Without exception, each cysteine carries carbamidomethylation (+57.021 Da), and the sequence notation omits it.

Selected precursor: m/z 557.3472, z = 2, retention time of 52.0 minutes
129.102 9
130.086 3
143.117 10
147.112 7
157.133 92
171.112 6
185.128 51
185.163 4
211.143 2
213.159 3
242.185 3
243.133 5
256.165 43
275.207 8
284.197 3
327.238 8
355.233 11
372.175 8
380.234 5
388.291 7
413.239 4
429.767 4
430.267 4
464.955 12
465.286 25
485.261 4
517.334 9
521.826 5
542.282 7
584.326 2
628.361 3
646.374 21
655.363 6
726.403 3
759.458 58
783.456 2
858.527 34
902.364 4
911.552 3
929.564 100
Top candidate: AIAVLEELKK (confidence 99%)
Elemental formula: C51H92N12O15; Theoretical neutral mass: 1112.6805 Da; Precursor mass error: -0.6 ppm; Cleavages seen: 9 of 9; Protein: Double-stranded RNA-binding protein Staufen homolog 1 (STAU1, O95793); Measured neutral mass: 1112.680 Da
Ion assignments:
129.102 9 y1-H2O
130.086 3 y1-NH3
143.117 10 int(AV-CO)
147.112 7 y1
157.133 92 a2
171.112 6 int(AV)
185.128 51 b2
185.163 4 int(VL-CO)
211.143 2 n/a
213.159 3 int(VL)
242.185 3 int(LK)
243.133 5 int(LE)
256.165 43 b3
275.207 8 y2
284.197 3 int(IAV)
327.238 8 a4
355.233 11 b4
372.175 8 int(LEE)
380.234 5 y6²⁺
388.291 7 y3
413.239 4 int(AVLE)
429.767 4 y7²⁺
430.267 4 y7²⁺ isotope
464.955 12 n/a
465.286 25 y8²⁺
485.261 4 int(LEEL)
517.334 9 y4
521.826 5 y9²⁺
542.282 7 n/a
584.326 2 n/a
628.361 3 y5-H2O
646.374 21 y5
655.363 6 n/a
726.403 3 b7
759.458 58 y6
783.456 2 n/a
858.527 34 y7
902.364 4 n/a
911.552 3 y8-H2O
929.564 100 y8

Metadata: The sample under study is from Homo sapiens. Peptides were fragmented with HCD.